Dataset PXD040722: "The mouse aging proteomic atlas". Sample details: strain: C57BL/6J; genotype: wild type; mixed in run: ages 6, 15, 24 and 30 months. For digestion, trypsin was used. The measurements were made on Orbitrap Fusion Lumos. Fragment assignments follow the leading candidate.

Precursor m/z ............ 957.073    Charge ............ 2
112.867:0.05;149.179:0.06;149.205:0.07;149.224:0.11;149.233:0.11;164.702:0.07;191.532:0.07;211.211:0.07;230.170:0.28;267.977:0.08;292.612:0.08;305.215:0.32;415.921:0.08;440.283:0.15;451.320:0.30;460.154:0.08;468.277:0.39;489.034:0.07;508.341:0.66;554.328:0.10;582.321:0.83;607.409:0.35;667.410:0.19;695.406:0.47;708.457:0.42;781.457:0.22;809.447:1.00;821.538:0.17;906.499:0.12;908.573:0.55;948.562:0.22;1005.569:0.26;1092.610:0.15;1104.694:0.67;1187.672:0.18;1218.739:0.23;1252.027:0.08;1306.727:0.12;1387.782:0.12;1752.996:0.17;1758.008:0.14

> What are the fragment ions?
451.320	y1 +K[TMTpro]
508.341	y2 +G
607.409	y3 +V
708.457	y4 +T
821.538	y5 +L
908.573	y6 +S
1104.694	y8 +PV
1218.739	y9 +N
468.277	b1 +[TMTpro]-Y
582.321	b2 +N
695.406	b3 +I
809.447	b4 +N
906.499	b5 +P
1005.569	b6 +V
1306.727	b9 +SLT
1187.672	b8-H2O
1387.782	b10-H2O
440.283	a1
554.328	a2
667.410	a3
781.457	a4
948.562	prec-NH3++
305.215	cleaved tag

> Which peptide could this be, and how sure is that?
  [TMTpro]-YNINPVSLTVGK[TMTpro]: confident

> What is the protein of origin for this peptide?
Alpha-aminoadipic semialdehyde synthase, mitochondrial (Aass, Q99K67), residues 524 to 535.

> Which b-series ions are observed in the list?
b1, b2, b3, b4, b5, b6 and b9.

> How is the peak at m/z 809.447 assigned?
At m/z 809.447 the ion is b4, which denotes the first 4 residues (YNIN), charge 1+.